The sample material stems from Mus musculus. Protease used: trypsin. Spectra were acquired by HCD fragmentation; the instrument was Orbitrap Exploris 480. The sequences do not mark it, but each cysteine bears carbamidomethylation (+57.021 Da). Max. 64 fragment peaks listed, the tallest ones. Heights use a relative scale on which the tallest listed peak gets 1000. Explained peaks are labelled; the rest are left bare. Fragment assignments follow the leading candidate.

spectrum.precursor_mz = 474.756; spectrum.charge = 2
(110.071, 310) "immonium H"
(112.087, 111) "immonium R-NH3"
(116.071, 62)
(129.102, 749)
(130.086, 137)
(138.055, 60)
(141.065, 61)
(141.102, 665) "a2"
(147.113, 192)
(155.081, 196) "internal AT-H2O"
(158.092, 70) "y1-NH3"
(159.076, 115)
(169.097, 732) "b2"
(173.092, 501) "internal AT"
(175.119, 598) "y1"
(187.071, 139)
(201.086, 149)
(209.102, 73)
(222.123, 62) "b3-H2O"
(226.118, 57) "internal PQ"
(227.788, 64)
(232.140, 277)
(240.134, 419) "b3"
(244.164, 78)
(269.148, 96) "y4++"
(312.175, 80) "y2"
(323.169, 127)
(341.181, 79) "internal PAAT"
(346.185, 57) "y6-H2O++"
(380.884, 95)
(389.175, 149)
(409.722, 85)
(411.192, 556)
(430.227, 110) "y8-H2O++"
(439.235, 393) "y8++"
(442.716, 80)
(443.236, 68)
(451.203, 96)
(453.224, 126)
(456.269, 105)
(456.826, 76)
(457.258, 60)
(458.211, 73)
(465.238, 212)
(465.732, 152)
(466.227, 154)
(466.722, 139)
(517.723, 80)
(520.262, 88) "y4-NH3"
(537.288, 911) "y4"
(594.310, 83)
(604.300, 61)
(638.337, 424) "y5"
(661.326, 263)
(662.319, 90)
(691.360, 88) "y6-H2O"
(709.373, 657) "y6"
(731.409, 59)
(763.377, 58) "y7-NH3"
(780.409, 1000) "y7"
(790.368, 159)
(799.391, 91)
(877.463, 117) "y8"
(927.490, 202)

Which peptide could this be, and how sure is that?
APAATPQHR, probability 0.99

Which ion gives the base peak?
mz=780.409; ion=y7; description=the last 7 residues (AATPQHR), charge 1+

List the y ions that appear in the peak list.
y1, y2, y4, y5, y6, y7 and y8.